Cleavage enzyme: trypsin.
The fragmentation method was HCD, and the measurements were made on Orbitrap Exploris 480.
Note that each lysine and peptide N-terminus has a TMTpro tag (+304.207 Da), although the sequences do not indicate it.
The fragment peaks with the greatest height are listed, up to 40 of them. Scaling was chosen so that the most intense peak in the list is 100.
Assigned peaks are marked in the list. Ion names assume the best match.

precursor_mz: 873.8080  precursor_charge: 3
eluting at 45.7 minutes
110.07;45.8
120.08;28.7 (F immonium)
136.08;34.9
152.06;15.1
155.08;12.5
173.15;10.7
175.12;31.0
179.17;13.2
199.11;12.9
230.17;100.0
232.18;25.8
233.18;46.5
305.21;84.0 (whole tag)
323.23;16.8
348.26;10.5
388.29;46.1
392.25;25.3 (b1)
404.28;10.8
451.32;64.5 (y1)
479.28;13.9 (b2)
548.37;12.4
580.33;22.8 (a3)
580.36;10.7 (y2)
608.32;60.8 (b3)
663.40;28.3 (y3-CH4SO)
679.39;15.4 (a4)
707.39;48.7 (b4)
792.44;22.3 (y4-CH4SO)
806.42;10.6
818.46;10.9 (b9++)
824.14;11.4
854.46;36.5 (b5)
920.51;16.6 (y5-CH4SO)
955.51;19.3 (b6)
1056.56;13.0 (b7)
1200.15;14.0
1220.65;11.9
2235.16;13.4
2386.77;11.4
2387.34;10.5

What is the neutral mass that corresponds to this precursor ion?
Neutral mass = 3 × (m/z − 1.00728) = 2618.402 Da.

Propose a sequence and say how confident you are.
* SSEVFTTFKQEM[Oxidation]EK - 99%

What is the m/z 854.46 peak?
It is b5 at m/z 854.46: the first 5 residues (SSEVF), charge 1+.

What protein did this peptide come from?
Alpha-taxilin (TXLNA, P40222), residues 404 to 417.

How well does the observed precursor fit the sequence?
Calc. m/z 873.8101, error -2.4 ppm.